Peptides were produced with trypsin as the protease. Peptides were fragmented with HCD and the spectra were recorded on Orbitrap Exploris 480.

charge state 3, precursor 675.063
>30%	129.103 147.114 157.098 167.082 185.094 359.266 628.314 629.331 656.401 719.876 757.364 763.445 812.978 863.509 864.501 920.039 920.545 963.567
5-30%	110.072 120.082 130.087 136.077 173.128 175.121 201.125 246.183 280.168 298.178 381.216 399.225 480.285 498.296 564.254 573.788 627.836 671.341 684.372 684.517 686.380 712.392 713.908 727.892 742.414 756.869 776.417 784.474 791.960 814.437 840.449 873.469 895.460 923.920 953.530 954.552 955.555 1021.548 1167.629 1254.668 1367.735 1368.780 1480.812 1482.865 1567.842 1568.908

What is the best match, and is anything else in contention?
PSITVVDVRPEMNLILVK - 99%

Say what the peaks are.
y1-H2O = 129.103, y1-NH3 = 130.087, y1 = 147.114, a2 = 157.098, b2-H2O = 167.082, SI-CO internal = 173.128, b2 = 185.094, SI internal = 201.125, y2 = 246.183, b3-H2O = 280.168, b3 = 298.178, y3 = 359.266, b4-H2O = 381.216, b4 = 399.225, y8^2 = 480.285, b5 = 498.296, y11^2 = 656.401, b7 = 712.392, y12^2 = 713.908, b13^2 = 719.876, y13^2 = 763.445, b14^2 = 776.417, y14^2 = 812.978, y15^2 = 863.509, y16^2 = 920.039, y16^2+i = 920.545, y17-H2O^2 = 954.552, y17^2 = 963.567

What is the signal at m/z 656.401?
The ion y11^2 gives the peak at m/z 656.401; it corresponds to the last 11 residues (VRPEMNLILVK), charge 2+.

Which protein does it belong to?
Large ribosomal subunit protein uL3 (rplC, A0A4P6HMJ8, Solidesulfovibrio carbinolicus), residues 176 to 193.

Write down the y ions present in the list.
y1, y2, y3, y8, y11, y12, y13, y14, y15, y16 and y17.

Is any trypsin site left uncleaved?
There are none.